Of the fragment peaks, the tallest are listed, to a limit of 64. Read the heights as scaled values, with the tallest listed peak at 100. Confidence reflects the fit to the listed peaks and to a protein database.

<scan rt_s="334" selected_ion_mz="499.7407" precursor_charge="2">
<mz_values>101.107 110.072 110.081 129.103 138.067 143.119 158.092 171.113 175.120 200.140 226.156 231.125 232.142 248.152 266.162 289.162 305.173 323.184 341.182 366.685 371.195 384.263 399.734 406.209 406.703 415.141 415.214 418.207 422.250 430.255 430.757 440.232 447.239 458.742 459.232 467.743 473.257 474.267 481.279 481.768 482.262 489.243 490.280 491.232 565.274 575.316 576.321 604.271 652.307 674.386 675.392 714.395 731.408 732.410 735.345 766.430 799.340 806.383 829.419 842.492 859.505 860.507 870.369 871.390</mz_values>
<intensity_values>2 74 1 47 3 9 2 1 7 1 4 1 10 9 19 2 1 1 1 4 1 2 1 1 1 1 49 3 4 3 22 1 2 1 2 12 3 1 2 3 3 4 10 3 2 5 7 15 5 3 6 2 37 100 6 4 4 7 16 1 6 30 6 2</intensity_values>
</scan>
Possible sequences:
1. KAM(+15.99)SFGADR	0.90
Modified residues: oxidation on M3 | Error: +1.7 ppm | Explained intensity: 10% | Bonds covered: 6 of 8 | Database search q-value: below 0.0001 | Source protein: Electron transfer flavoprotein small subunit (DEACI_2541, A0A8S0WZA0) | Residues: 72-80 | Protein's organism: Acididesulfobacillus acetoxydans | Precursor neutral mass: 997.467 Da
Fragment ions: 467.743: precursor-64(2+), 806.383: y8-64, 175.120: y1, 735.345: y7-64, 870.369: y8, 652.307: y6, 799.340: y7, 418.207: y4, 491.232: precursor-17(2+), 565.274: y5, 101.107: a1, 158.092: y1-17, 200.140: b2
Probable co-eluting peptide: HKGVTLEGR, 2+, precursor 498.78. Ions: 232.142: y2, 266.162: b2, 323.184: b3, 422.250: b4, 474.267: y4, 575.316: y5, 674.386: y6, 731.408: y7, 859.505: y8

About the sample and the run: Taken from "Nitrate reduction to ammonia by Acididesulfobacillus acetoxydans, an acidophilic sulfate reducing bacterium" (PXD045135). Source organism: Acididesulfobacillus acetoxydans. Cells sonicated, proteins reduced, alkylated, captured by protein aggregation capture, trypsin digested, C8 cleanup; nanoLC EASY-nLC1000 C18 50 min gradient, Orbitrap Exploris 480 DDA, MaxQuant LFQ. Conditions of this sample: strain: DSM 29876; material: cells; medium: anoxic basal medium with glycerol and yeast extract; time: mid-exponential phase; treatment: nitrate as electron acceptor (20 mM nitrate). The digesting enzyme was trypsin. Peptides were fragmented with HCD and the spectra were recorded on Orbitrap Exploris 480.